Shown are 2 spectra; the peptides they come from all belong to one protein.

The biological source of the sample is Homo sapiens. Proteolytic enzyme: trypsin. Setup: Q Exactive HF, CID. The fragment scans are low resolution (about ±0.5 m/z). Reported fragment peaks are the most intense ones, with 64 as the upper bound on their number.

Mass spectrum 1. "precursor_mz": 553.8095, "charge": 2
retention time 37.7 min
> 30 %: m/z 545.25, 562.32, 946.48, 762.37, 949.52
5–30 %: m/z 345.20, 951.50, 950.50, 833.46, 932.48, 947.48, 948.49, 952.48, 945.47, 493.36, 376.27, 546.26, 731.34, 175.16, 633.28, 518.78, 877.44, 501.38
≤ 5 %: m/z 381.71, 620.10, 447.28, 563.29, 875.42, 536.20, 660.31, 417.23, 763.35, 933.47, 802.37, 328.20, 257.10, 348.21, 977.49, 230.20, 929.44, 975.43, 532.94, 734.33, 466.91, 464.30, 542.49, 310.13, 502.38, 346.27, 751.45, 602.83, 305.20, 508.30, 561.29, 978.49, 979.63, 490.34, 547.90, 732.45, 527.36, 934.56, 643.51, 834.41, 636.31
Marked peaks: 175.16 is y1, 345.20 is y3, 545.25 is y5, 660.31 is y6, 731.34 is y7, 376.27 is b1, 447.28 is b2, 562.32 is b3, 633.28 is b4, 762.37 is b5, 833.46 is b6, 932.48 is b7, 257.10 is y2-NH3, 328.20 is y3-NH3, 348.21 is a1, 734.33 is a5, 546.26 is y5 13C, 563.29 is b3 13C, 732.45 is y7 13C, 763.35 is b5 13C, 834.41 is b6 13C, 933.47 is b7 13C
Candidate peptides:
  [+304.2071]-AADAEAVR	0.99

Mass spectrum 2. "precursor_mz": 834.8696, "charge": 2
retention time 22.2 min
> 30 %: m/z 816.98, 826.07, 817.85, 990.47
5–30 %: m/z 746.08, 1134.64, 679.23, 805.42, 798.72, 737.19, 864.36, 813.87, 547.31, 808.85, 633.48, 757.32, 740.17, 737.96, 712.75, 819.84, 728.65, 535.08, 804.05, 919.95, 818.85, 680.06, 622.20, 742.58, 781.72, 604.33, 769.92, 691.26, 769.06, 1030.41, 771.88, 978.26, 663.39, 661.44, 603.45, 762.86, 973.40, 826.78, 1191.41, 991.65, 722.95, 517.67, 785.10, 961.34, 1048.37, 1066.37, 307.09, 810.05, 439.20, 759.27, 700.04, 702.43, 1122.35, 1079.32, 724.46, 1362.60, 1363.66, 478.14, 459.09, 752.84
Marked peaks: 307.09 is y2, 478.14 is y4, 535.08 is y5, 622.20 is y6, 679.23 is y7, 864.36 is y9, 978.26 is y10, 1122.35 is y12, 547.31 is b3, 604.33 is b4, 691.26 is b5, 805.42 is b6, 990.47 is b8, 1134.64 is b10, 1362.60 is b13, 961.34 is y10-NH3, 1048.37 is y11-NH3, 973.40 is b8-NH3, 1030.41 is b9-NH3, 663.39 is a5, 826.07 is p-H2O++, 680.06 is y7 13C, 991.65 is b8 13C, 1363.66 is b13 13C
Candidate peptides:
  [+304.2071]-GGQGSNGQGSGGNQC[+57.0215]	0.99

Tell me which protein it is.
Insulin receptor substrate 4 (IRS4, O14654).

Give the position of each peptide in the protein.
GGQGSNGQGSGGNQC (531-545), AADAEAVR (1169-1176).

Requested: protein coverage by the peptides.
Covered residues: 23/1257 (2%).